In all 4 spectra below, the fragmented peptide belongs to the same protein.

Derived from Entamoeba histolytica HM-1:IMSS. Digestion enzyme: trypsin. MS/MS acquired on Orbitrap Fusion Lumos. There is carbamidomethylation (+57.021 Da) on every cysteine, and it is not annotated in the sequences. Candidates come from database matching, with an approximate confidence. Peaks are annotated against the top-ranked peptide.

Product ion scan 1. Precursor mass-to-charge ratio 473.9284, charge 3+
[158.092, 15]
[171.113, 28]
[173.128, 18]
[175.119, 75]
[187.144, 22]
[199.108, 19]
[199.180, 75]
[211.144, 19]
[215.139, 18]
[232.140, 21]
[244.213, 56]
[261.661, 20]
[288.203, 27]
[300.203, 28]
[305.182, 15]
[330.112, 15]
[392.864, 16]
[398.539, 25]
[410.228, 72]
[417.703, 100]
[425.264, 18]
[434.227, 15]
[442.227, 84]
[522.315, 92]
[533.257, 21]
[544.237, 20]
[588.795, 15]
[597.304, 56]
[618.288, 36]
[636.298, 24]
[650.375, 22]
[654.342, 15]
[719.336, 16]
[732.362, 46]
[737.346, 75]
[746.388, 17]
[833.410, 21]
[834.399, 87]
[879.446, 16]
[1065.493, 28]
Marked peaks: y1 = 175.12, y2 = 288.20, y3 = 425.26, y4 = 522.32, y4²⁺ = 261.66, y5 = 650.38, y7 = 879.45, y9²⁺ = 533.26, y10²⁺ = 597.30, y10³⁺ = 398.54, y1-NH3 = 158.09, y10-NH3²⁺ = 588.80, a2 = 199.18
Interpretation: ILKGENDQPHLR 0.99

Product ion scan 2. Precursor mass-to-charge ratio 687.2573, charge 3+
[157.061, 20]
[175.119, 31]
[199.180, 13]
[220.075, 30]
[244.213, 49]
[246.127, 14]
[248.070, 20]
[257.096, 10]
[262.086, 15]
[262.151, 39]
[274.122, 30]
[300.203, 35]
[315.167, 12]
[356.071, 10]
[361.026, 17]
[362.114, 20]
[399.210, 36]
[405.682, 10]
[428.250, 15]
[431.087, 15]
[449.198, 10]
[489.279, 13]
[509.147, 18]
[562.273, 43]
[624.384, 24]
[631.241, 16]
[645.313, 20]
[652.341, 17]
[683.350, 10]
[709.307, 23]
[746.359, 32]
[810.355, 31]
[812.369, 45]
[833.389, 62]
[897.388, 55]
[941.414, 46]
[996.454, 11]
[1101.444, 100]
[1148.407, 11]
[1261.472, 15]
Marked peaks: y1 = 175.12, y2 = 262.15, y3 = 399.21, y4 = 562.27, y5 = 709.31, y6 = 810.36, y6²⁺ = 405.68, y7 = 897.39, y7²⁺ = 449.20, b2 = 248.07, b3 = 362.11, b4 = 509.15, y5-CH4SO = 645.31, y6-CH4SO = 746.36, y7-CH4SO = 833.39, y8-CH4SO = 996.45, a2 = 220.08
Interpretation: CSNM[+15.9949]FDDNYSTM[+15.9949]YHSR 0.99

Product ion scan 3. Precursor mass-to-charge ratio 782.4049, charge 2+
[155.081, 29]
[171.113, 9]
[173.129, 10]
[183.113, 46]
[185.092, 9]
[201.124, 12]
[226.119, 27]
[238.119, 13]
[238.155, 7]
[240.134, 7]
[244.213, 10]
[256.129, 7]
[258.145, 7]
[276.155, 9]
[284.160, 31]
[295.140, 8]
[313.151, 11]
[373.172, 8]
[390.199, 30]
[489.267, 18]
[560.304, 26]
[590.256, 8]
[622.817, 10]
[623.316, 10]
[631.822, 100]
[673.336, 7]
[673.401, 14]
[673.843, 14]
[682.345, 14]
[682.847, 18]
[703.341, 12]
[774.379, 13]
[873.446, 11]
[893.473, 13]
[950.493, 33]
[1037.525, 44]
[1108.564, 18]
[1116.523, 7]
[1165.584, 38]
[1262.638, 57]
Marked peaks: y2 = 276.16, y3 = 390.20, y4 = 489.27, y5 = 560.30, y8 = 893.47, y9 = 950.49, y10 = 1037.53, y11 = 1108.56, y12 = 1165.58, y13 = 1262.64, y13²⁺ = 631.82, y14²⁺ = 682.35, b2 = 201.12, y2-H2O = 258.15, y3-NH3 = 373.17, y13-H2O²⁺ = 622.82, y14-H2O²⁺ = 673.34, b2-H2O = 183.11, b3-H2O = 284.16, a2 = 173.13, int(PG) = 155.08, int(AV) = 171.11, int(PGA) = 226.12, int(TPG-H2O) = 238.12, int(TPG) = 256.13, int(PGAS) = 313.15, y13-H2O²⁺ M+1 = 623.32, y14²⁺ M+1 = 682.85
Interpretation: VTTPGASGGYLAVNEK 0.99

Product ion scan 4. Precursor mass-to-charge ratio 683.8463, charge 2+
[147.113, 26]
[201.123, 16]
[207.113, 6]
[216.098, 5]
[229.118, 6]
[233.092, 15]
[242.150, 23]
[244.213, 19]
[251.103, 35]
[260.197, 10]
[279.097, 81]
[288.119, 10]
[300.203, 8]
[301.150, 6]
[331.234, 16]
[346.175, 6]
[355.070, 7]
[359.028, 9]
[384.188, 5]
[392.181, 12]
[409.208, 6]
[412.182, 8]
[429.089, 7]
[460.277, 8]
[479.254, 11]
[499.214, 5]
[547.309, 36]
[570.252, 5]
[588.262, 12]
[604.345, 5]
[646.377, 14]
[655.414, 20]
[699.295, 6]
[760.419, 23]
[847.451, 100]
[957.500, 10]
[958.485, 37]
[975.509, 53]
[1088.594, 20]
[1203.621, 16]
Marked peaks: y1 = 147.11, y2 = 260.20, y3 = 331.23, y4 = 460.28, y5 = 547.31, y6 = 646.38, y7 = 760.42, y8 = 847.45, y9 = 975.51, y10 = 1088.59, y11 = 1203.62, b2 = 279.10, b3 = 392.18, y9-H2O = 957.50, y9-NH3 = 958.49, y9-H2O²⁺ = 479.25, a2 = 251.10, int(DI-CO) = 201.12, int(QS) = 216.10, int(DI) = 229.12, int(IQ) = 242.15, int(SEA) = 288.12, int(SNV) = 301.15
Interpretation: YDIQSNVSEAIK 0.99

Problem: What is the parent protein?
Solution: Antigenic protein P1 (EHI_015380, P20302).

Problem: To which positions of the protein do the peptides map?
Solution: ILKGENDQPHLR (452-463), YDIQSNVSEAIK (528-539), CSNMFDDNYSTMYHSR (873-888), VTTPGASGGYLAVNEK (1012-1027).

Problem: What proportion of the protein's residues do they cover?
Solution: Covered residues: 56/1113 (5%).